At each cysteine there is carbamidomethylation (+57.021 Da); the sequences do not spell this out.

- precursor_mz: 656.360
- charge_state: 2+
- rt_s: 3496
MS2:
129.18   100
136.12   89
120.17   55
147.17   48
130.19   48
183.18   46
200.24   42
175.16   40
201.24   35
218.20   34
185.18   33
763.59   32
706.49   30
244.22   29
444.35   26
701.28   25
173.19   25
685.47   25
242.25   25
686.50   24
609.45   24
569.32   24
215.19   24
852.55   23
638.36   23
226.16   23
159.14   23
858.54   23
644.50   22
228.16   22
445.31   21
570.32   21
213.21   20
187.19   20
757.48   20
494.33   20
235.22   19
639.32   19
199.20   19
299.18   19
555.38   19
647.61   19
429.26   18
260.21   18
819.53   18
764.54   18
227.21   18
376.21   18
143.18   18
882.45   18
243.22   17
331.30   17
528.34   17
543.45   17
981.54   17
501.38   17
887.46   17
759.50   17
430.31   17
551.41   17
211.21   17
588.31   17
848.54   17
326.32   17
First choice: [Gln->pyro-Glu]-QVDKDLEAVLAK
Estimated confidence: firm
Mods: cyclisation to pyroglutamate on the N-terminus
Molecular formula: C58H98N14O20
Intensity explained: 27%
Cleavages seen: 9 of 11
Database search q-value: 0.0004
Protein's organism: Exaiptasia diaphana
Precursor neutral mass: 1310.705 Da
Stretches of unproven order: Q1-V2, L6-E7
Fragment assignments: 129.18 is y1-H2O, 147.17 is y1, 183.18 is a2, 200.24 is y2-H2O, 211.21 is b2, 218.20 is y2, 326.32 is b3, 331.30 is y3, 501.38 is y5, 551.41 is b5-H2O or y10++, 569.32 is b5, 647.61 is parent-H2O++, 858.54 is y8, 882.45 is b8, 981.54 is b9

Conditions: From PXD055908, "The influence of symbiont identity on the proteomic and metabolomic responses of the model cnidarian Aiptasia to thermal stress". The sample derives from Exaiptasia diaphana. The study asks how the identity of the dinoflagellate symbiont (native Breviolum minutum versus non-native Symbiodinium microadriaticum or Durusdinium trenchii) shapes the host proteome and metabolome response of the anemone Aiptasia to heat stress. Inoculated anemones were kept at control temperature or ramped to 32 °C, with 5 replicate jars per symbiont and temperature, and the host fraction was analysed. The proteins were cleaved with trypsin. Recorded with HCD fragmentation (instrument: Orbitrap Fusion Lumos). MS2 resolution: low (0.5 m/z tolerance).